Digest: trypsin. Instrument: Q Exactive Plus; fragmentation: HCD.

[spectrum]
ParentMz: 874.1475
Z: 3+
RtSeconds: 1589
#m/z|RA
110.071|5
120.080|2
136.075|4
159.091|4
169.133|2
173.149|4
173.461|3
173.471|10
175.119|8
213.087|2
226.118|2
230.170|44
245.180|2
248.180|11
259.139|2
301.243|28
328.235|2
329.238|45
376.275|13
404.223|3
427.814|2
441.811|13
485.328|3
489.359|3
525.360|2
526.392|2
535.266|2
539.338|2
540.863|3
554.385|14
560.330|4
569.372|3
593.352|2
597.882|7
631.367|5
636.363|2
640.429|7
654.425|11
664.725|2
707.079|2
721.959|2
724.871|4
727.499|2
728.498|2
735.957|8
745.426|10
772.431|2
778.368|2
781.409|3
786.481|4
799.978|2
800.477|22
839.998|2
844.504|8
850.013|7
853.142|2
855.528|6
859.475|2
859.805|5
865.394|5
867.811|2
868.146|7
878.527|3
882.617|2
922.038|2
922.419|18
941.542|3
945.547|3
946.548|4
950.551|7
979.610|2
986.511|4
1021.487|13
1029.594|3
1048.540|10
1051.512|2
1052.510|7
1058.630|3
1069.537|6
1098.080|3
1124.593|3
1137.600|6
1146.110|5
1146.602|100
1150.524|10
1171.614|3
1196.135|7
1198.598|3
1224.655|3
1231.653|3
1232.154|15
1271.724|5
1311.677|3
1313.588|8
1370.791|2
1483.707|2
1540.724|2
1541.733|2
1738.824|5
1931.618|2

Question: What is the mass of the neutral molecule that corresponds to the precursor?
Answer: Computed: 2619.421 Da. Method: (m/z − 1.00728) × 3.

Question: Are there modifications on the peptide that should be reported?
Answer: Affirmative: a TMT 6/10/11-plex tag on the N-terminus and a TMT 6/10/11-plex tag on K4.

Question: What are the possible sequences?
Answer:
1. [TMT6plex]-VPVK[TMT6plex]PTGGLYEVGSGWMGATR (prob. 0.99)

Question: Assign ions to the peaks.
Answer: 136.08 is imm. Y, 159.09 is imm. W, 175.12 is y1+, 230.17 is intact tag, 259.14 is y2-NH3+, 301.24 is a1+, 329.24 is b1+, 404.22 is y4+, 441.81 is b4++, 525.36 is b3+, 535.27 is y5+, 540.86 is b6++, 554.39 is int. PVK[TMT6plex], 569.37 is b7++, 597.88 is b8++, 654.43 is b9++, 735.96 is b10++, 778.37 is y7+, 800.48 is b11++, 850.01 is b12++, 865.39 is y8+, 868.15 is parent-H2O+++, 878.53 is b13++, 882.62 is b4+, 922.04 is b14++, 922.42 is y9+, 941.54 is b15-H2O++, 950.55 is b15++, 1021.49 is y10+, 1048.54 is y18++, 1098.08 is y19++, 1146.60 is y20++, 1150.52 is y11+, 1313.59 is y12+, 1483.71 is y14+, 1540.72 is y15+, 1541.73 is y15+ isotope, 1738.82 is y17+

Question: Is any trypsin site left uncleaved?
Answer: No missed cleavages.

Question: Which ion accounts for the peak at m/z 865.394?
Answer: The ion y8+ gives the peak at m/z 865.394; it corresponds to the last 8 residues (SGWMGATR), charge 1+.